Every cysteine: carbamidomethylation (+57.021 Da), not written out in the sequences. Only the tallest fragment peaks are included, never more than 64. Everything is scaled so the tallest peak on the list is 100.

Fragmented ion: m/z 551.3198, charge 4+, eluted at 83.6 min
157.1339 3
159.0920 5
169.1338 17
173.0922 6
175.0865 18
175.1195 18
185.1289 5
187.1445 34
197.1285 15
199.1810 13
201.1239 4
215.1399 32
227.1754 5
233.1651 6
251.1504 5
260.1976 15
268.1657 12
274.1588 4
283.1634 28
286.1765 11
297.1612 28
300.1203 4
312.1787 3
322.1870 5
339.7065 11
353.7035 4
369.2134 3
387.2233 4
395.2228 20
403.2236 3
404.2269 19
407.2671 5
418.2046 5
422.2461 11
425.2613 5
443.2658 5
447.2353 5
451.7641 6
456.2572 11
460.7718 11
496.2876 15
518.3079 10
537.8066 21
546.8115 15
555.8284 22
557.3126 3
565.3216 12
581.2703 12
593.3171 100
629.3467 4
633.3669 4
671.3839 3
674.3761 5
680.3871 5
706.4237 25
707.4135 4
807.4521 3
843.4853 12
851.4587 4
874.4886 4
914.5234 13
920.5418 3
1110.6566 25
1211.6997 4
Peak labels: 260.1976 y2 +LK; 407.2671 y3 +F; 706.4237 y5 +IW; 843.4853 y6 +H; 422.2461 y6(2+); 914.5234 y7 +A; 1110.6566 y9 +PV; 555.8284 y9(2+); 1211.6997 y10 +T; 456.2572 b4; 593.3171 b5 +H; 297.1612 b5(2+); 353.7035 b6(2+) +I; 807.4521 b7 +T; 404.2269 b7(2+); 920.5418 b8 +L; 460.7718 b8(2+); 496.2876 b9(2+) +A; 546.8115 b10(2+) +T; 680.3871 b13(2+) +PVA; 633.3669 y11-NH3(2+); 395.2228 b7-H2O(2+); 451.7641 b8-H2O(2+); 537.8066 b10-H2O(2+); 671.3839 b13-H2O(2+); 565.3216 a5; 157.1339 internal LA-CO; 169.1338 internal PV-CO; 173.0922 internal AT; 185.1289 internal LA; 187.1445 internal IT-CO; 197.1285 internal PV; 215.1399 internal IT; 251.1504 internal HI; 268.1657 internal PVA; 286.1765 internal TLA; 322.1870 internal AHI; 369.2134 internal ATPV; 387.2233 internal TLAT; 518.3079 internal PVAHI; 159.0920 imm. W
Candidate peptides:
#1 ERLGHITLATPVAHIWFLK: 0.99
Modified residues: none
Calculated mass: 2201.2473 Da
Intensity explained: 77%
Bonds covered: 12 of 18
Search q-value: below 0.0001
Protein's organism: Myxococcus xanthus
Neutral mass: 2201.250 Da

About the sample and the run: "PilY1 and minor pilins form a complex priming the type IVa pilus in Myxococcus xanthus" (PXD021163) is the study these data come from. Sample from Myxococcus xanthus DK 1622. The sample: strain: DK1622 derivative. Enzyme used for proteolysis: trypsin. These spectra were measured on Q Exactive.